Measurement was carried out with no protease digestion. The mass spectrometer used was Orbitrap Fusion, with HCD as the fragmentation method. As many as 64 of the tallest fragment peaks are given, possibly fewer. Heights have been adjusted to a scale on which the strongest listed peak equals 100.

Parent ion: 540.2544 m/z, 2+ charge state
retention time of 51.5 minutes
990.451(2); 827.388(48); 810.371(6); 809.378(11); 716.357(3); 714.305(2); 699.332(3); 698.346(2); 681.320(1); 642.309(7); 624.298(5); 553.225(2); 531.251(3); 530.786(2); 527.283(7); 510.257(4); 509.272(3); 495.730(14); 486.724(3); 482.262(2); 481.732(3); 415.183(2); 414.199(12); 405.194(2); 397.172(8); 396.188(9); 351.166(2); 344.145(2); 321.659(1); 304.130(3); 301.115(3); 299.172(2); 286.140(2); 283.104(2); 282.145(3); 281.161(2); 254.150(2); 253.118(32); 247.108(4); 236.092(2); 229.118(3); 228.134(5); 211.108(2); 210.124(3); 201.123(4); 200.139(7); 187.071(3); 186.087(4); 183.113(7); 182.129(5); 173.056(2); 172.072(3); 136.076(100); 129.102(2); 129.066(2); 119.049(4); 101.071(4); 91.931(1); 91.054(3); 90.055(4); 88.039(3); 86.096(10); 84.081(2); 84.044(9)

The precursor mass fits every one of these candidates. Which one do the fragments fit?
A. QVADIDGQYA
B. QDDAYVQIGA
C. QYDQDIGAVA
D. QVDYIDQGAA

QVADIDGQYA (A).

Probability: 0.99
Marked peaks:
- 90.055: y1
- 253.118: y2
- 553.225: y5
- 228.134: b2
- 299.172: b3
- 414.199: b4
- 527.283: b5
- 642.309: b6
- 699.332: b7
- 827.388: b8
- 990.451: b9
- 210.124: b2-H2O
- 211.108: b2-NH3
- 281.161: b3-H2O
- 282.145: b3-NH3
- 396.188: b4-H2O
- 397.172: b4-NH3
- 509.272: b5-H2O
- 510.257: b5-NH3
- 624.298: b6-H2O
- 681.320: b7-H2O
- 809.378: b8-H2O
- 101.071: a1
- 200.139: a2
- 531.251: precursor-H2O²⁺
- 173.056: DG internal
- 186.087: GQ internal
- 187.071: AD internal
- 201.123: DI-CO internal
- 229.118: DI internal
- 286.140: VAD internal
- 301.115: DGQ internal
- 344.145: DID internal
- 415.183: ADID internal
- 84.044: imm. Q-NH3
- 86.096: imm. L/I
- 88.039: imm. D
- 136.076: imm. Y